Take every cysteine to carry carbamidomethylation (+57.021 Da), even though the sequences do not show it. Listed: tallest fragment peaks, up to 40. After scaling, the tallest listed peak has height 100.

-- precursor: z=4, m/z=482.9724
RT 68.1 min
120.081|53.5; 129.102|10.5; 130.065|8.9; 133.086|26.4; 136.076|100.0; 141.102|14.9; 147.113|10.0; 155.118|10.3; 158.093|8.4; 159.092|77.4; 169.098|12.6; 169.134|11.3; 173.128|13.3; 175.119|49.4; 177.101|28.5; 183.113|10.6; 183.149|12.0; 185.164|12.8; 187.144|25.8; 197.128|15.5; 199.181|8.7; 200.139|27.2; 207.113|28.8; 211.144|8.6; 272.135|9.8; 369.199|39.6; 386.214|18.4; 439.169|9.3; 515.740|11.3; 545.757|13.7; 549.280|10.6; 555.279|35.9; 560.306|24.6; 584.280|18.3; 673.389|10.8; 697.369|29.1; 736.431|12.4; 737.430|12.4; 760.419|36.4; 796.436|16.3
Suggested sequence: AYTLSSTDYVLQYPNR with a calcium ion in place of two protons (+37.947 Da) (unlocalised) 40%; else something unlisted 60%
Measured neutral mass: 1927.860 Da
Explained peaks:
ion	m/z
immonium Y	136.08
y1-NH3	158.09
y1	175.12
a2	207.11
y2-NH3	272.14
y3	386.21
y4	549.28

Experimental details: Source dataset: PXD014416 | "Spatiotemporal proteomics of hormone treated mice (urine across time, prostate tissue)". Taxon: Mus musculus. Digestion enzyme: trypsin. MS instrument: Q Exactive | fragmentation: HCD.